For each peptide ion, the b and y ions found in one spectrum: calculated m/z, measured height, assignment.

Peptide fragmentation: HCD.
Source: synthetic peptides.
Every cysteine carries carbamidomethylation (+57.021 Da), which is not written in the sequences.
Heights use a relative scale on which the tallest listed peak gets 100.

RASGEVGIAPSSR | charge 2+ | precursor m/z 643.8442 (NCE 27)
175.119	44	y1
446.236	27	y4
501.242	53	b5
517.273	10	y5
600.310	7	b6
687.378	11	y7
770.416	34	b8
786.447	43	y8
841.453	100	b9
972.511	9	y10
1059.543	11	y11
1112.569	33	b12

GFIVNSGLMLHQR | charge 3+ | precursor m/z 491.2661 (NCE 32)
175.119	20	y1
205.097	56	b2
220.622	3	y3^2
277.164	3	y4^2
303.178	32	y2
318.181	33	b3
342.684	13	y5^2
399.226	6	y6^2
417.250	2	b4
427.737	24	y7^2
440.236	66	y3
471.253	61	y8^2
528.274	100	y9^2
553.320	71	y4
577.809	79	y10^2
634.351	23	y11^2
684.361	97	y5
797.445	26	y6
854.466	60	y7
941.499	69	y8
1055.542	58	y9
1154.610	3	y10

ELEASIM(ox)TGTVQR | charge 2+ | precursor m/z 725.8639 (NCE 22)
175.119	16	y1
243.134	24	b2
303.178	26	y2
372.177	34	b3
402.246	16	y3
443.214	16	b4
461.245	4	y8^2
503.294	18	y4
504.761	7	y9^2
530.246	17	b5
540.279	19	y10^2
560.315	41	y5
604.801	46	y11^2
643.330	8	b6
661.363	61	y6
790.365	14	b7
808.398	100	y7
891.413	7	b8
921.482	45	y8
1008.514	80	y9
1049.482	5	b10
1079.551	60	y10
1148.550	4	b11
1208.594	35	y11

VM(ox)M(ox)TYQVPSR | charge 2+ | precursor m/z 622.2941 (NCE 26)
175.119	4	y1
247.111	39	b2
262.151	2	y2
359.204	100	y3
394.146	12	b3
458.272	22	y4
495.194	7	b4
499.242	6	y8^2
572.760	44	y9^2
586.331	23	y5
658.258	6	b5
749.394	24	y6
786.316	14	b6
850.442	34	y7
885.384	21	b7
982.437	3	b8
997.477	71	y8
1144.513	1	y9

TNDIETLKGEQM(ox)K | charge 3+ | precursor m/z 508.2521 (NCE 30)
147.113	17	y1
216.098	32	b2
294.148	8	y2
331.125	16	b3
368.687	9	y6^2
422.207	6	y3
425.229	11	y7^2
475.752	31	y8^2
486.753	2	b9^2
540.274	76	y9^2
551.249	2	y4
573.251	2	b5
596.816	40	y10^2
608.271	49	y5
654.329	100	y11^2
711.351	48	y12^2
736.366	24	y6
849.450	10	y7
950.498	14	y8
1079.540	12	y9

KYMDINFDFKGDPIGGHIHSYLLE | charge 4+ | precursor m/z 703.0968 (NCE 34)
148.060	100	y1
261.145	59	y2
292.166	9	b2
374.229	1	y3
383.184	1	b6^2
423.206	6	b3
492.227	3	b12^3
503.256	1	y14^3
514.231	1	b8^2
538.233	10	b4
562.273	2	b14^3
624.324	6	y5
645.973	3	b17^3
651.317	7	b5
668.356	1	y12^2
680.324	3	b11^2
682.342	2	y18^3
683.668	2	b18^3
720.357	10	y19^3
729.354	18	b19^3
737.837	30	b12^2
758.365	22	b20^3
765.360	5	b6
786.364	4	b13^2
812.720	10	b21^3
842.906	2	b14^2
850.414	7	b22^3
894.428	1	y23^3
912.428	3	b7
968.457	4	b17^2
1011.526	5	y8
1024.999	7	b18^2
1027.455	12	b8
1174.524	4	b9

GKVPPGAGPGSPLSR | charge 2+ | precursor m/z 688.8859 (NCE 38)
175.119	14	y1
186.124	18	b2
285.192	11	b3
385.711	4	y8^2
472.288	6	y4
498.267	38	y11^2
546.793	100	y12^2
616.341	5	y6
713.394	21	y7
770.416	18	y8
841.453	7	y9
898.474	21	y10
995.527	41	y11
1092.580	33	y12

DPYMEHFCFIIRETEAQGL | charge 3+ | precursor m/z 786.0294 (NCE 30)
132.102	72	y1
189.123	100	y2
213.087	23	b2
317.182	11	y3
376.150	32	b3
507.191	7	b4
636.233	19	b5
773.292	12	b6
805.368	11	b12^2
869.889	10	b13^2
984.935	45	b15^2
1016.537	11	y9
1020.453	53	b16^2
1084.482	24	b17^2
1112.993	9	b18^2
1227.460	8	b9

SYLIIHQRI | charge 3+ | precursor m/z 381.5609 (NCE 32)
132.102	16	y1
251.103	9	b2
277.164	60	y4^2
288.203	8	y2
333.706	19	y5^2
390.248	12	y6^2
416.262	36	y3
446.790	12	y7^2
553.320	100	y4
666.405	82	y5
779.489	21	y6

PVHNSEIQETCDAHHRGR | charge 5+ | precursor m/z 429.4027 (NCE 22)
130.085	1	y3^3
224.619	1	b4^2
245.137	2	y6^3
263.154	1	y4^2
268.135	3	b5^2
331.683	2	y5^2
332.656	8	b6^2
334.187	1	b3
336.823	3	y8^3
367.202	8	y6^2
370.505	6	y9^3
389.198	6	b7^2
413.520	2	y10^3
424.715	100	y7^2
453.227	11	b8^2
456.206	6	y11^3
493.901	4	y12^3
504.731	36	y8^2
517.749	7	b9^2
535.262	3	b5
555.255	13	y9^2
619.776	7	y10^2
664.305	9	b6
683.805	2	y11^2
777.389	4	b7

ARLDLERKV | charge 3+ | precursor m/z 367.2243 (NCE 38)
118.086	8	y1
201.645	1	y3^2
228.146	41	b2
228.632	1	b4^2
246.181	5	y2
322.708	2	y5^2
341.230	12	b3
402.282	16	y3
427.746	6	b7^2
456.257	100	b4
491.793	4	b8^2
531.325	28	y4
569.341	7	b5
644.409	8	y5
698.383	5	b6
759.436	4	y6